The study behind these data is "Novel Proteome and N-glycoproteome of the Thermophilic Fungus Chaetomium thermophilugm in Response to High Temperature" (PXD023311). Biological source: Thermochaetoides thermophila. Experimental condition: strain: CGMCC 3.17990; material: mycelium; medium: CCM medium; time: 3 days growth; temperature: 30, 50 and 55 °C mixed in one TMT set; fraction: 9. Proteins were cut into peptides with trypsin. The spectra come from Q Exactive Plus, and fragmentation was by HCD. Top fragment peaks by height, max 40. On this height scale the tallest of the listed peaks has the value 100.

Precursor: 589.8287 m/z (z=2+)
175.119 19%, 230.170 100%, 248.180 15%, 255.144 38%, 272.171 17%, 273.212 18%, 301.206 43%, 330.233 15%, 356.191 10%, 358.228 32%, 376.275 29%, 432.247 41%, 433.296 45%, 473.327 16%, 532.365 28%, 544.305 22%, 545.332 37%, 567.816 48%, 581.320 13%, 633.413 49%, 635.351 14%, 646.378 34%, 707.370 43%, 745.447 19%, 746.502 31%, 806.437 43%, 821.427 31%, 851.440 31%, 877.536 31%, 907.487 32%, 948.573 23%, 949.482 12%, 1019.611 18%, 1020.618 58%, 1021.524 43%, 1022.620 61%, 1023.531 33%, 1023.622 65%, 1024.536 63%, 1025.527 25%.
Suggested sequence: (+229.16)-QWYVTPR 99%
Modified residues: a TMT 6/10/11-plex tag on the N-terminus; Precursor mass error: -1.6 ppm; Backbone bonds with an ion: 6 of 6; Protein match: Phosphoribosylformylglycinamidine synthase (CTHT_0031290, G0S4K1); Taxon: Chaetomium thermophilum; Order not shown by the fragments: none
Peak labels: 230.170 intact tag, 707.370 b(3)+, 806.437 b(4)+, 255.144 y(2)-NH3+, 907.487 b(5)+, 358.228 b(1)+, 821.427 y(6)+, 544.305 b(2)+, 175.119 y(1)+, 272.171 y(2)+, 330.233 a(1)+, 635.351 y(5)+, 581.320 parent-NH3++, 356.191 y(3)-NH3+
Further peaks fit a co-eluting peptide: (+229.16)-AMLTVGK(+229.16)/2 at m/z 589.37, with 376.275 y(1)+, 432.247 b(2)+, 433.296 y(2)+, 532.365 y(3)+, 545.332 b(3)+, 633.413 y(4)+, 646.378 b(4)+, 745.447 b(5)+, 877.536 y(6)+